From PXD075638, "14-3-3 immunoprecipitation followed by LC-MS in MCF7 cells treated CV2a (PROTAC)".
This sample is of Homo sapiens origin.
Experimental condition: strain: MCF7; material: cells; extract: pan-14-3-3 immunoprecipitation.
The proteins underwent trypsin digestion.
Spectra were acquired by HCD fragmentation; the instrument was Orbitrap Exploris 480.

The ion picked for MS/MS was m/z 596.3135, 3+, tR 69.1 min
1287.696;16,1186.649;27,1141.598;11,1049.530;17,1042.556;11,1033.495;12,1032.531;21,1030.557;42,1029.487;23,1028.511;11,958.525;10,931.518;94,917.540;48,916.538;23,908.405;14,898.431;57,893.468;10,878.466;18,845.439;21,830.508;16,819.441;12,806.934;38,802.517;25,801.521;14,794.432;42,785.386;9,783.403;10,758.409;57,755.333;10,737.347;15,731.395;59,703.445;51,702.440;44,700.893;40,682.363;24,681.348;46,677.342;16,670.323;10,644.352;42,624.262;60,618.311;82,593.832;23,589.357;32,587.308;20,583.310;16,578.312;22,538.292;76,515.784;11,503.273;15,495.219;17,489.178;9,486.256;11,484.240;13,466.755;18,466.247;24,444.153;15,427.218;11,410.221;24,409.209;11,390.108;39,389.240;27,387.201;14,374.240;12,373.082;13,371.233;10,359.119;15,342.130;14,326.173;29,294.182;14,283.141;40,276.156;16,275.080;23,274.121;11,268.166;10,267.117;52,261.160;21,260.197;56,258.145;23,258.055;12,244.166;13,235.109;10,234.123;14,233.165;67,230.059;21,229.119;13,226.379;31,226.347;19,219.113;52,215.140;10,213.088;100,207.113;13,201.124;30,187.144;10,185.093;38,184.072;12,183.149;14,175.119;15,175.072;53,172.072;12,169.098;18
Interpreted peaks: {"b2": 175.072, "int TGV": 258.145, "y2": 260.197, "int PDL": 326.173, "y3-H2O": 371.233, "y3": 389.240, "int PDLT": 427.218, "y7²⁺": 466.247, "int PDLTG": 484.240, "y8²⁺": 515.784, "y14³⁺": 538.292, "int PDLTGV": 583.310, "y10²⁺": 593.832, "y11²⁺": 644.352, "y5": 681.348, "y12²⁺": 700.893, "y13²⁺": 758.409, "y6": 794.432, "y14²⁺": 806.934, "y8": 1030.557, "y10": 1186.649, "y11": 1287.696}
Shortlist:
* SSPDLTGVVHIYEELK 99%
Theoretical neutral mass: 1785.9149 Da
Precursor error: +2.1 ppm
Share of listed intensity explained: 28%
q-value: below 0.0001
Protein match: TOM1-like protein 2 (TOM1L2, Q6ZVM7)
Organism: Homo sapiens
Observed mass: 1785.919 Da